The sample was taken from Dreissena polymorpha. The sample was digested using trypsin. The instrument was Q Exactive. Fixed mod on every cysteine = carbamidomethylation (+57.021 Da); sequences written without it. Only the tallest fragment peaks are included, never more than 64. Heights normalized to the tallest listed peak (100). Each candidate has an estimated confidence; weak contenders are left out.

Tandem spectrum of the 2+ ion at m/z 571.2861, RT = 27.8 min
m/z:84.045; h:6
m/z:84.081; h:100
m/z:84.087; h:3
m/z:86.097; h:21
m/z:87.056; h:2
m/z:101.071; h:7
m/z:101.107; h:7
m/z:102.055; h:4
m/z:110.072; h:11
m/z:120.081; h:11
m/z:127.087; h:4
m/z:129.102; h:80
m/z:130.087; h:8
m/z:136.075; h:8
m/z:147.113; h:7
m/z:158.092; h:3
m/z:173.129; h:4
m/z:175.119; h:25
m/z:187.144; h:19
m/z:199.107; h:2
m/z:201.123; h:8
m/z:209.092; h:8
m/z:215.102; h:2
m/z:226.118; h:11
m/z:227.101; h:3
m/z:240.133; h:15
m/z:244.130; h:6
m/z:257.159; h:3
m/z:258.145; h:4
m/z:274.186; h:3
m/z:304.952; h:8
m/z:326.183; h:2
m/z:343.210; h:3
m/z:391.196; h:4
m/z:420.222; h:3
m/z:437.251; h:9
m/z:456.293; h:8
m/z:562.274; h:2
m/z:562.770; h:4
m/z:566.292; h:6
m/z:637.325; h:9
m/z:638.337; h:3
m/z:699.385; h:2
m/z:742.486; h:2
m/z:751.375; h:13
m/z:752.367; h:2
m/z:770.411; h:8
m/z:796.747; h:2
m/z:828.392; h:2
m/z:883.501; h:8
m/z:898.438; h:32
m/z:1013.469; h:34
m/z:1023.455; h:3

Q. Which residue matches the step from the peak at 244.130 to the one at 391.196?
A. Difference 147.066, in line with phenylalanine (F) (residue mass 147.068).

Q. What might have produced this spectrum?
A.
1. KDFNAEYVR (prob. 0.99)

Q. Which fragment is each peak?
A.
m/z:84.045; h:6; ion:immonium E-H2O
m/z:84.081; h:100; ion:immonium K-NH3
m/z:84.087; h:3; ion:?
m/z:86.097; h:21; ion:?
m/z:87.056; h:2; ion:immonium N
m/z:101.071; h:7; ion:?
m/z:101.107; h:7; ion:a1
m/z:102.055; h:4; ion:immonium E
m/z:110.072; h:11; ion:?
m/z:120.081; h:11; ion:immonium F
m/z:127.087; h:4; ion:?
m/z:129.102; h:80; ion:?
m/z:130.087; h:8; ion:?
m/z:136.075; h:8; ion:immonium Y
m/z:147.113; h:7; ion:?
m/z:158.092; h:3; ion:y1-NH3
m/z:173.129; h:4; ion:?
m/z:175.119; h:25; ion:y1
m/z:187.144; h:19; ion:?
m/z:199.107; h:2; ion:?
m/z:201.123; h:8; ion:?
m/z:209.092; h:8; ion:?
m/z:215.102; h:2; ion:?
m/z:226.118; h:11; ion:b2-H2O
m/z:227.101; h:3; ion:b2-NH3
m/z:240.133; h:15; ion:?
m/z:244.130; h:6; ion:b2
m/z:257.159; h:3; ion:y2-NH3
m/z:258.145; h:4; ion:?
m/z:274.186; h:3; ion:y2
m/z:304.952; h:8; ion:?
m/z:326.183; h:2; ion:?
m/z:343.210; h:3; ion:?
m/z:391.196; h:4; ion:b3
m/z:420.222; h:3; ion:y3-NH3
m/z:437.251; h:9; ion:y3
m/z:456.293; h:8; ion:?
m/z:562.274; h:2; ion:p-H2O++
m/z:562.770; h:4; ion:p-NH3++
m/z:566.292; h:6; ion:y4
m/z:637.325; h:9; ion:y5
m/z:638.337; h:3; ion:?
m/z:699.385; h:2; ion:?
m/z:742.486; h:2; ion:?
m/z:751.375; h:13; ion:y6
m/z:752.367; h:2; ion:?
m/z:770.411; h:8; ion:?
m/z:796.747; h:2; ion:?
m/z:828.392; h:2; ion:?
m/z:883.501; h:8; ion:?
m/z:898.438; h:32; ion:y7
m/z:1013.469; h:34; ion:y8
m/z:1023.455; h:3; ion:?

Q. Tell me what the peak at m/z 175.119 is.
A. Peak m/z 175.119 -> y1: the last residue (R), charge 1+.

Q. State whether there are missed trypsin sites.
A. Missed cleavages: 1; C-terminal to K1.

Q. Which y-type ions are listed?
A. y1, y2, y3, y4, y5, y6, y7 and y8.